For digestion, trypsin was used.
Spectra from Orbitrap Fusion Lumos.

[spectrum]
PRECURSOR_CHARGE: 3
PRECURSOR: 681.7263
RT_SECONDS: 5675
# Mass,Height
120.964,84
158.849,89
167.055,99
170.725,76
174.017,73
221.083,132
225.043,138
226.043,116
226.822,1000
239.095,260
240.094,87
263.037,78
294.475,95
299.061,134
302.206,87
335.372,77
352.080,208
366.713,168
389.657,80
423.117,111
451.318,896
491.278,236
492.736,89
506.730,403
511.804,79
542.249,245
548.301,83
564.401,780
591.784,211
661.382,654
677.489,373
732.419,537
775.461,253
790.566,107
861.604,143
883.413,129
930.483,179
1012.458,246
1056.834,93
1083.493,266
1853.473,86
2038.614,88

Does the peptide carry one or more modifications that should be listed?
Yes, it has a TMTpro tag on the N-terminus, trioxidation on C6 and a TMTpro tag on K14.

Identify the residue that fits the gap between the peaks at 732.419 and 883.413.
Observed 150.994, residue mass 150.994, matched to cysteine (C) with trioxidation.

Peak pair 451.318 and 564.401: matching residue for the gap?
The spacing comes out at 113.083. That corresponds to leucine or isoleucine (L/I), residue mass 113.084.

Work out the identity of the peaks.
int AC(+47.98)E: 352.080
int AC(+47.98)EA: 423.117
y1: 451.318
b2: 491.278
b3: 548.301
y2: 564.401
b4: 661.382
y3: 677.489
b5: 732.419
y4: 790.566
y5: 861.604
b6: 883.413
b7: 1012.458
b8: 1083.493

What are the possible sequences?
(+304.21)-GEGIAC(+47.98)EAVALLIK(+304.21) (high)

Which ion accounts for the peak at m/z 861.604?
m/z 861.604: y5, the last 5 residues (ALLIK), charge 1+.

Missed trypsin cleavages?
None were missed.

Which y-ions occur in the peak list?
y1, y2, y3, y4 and y5.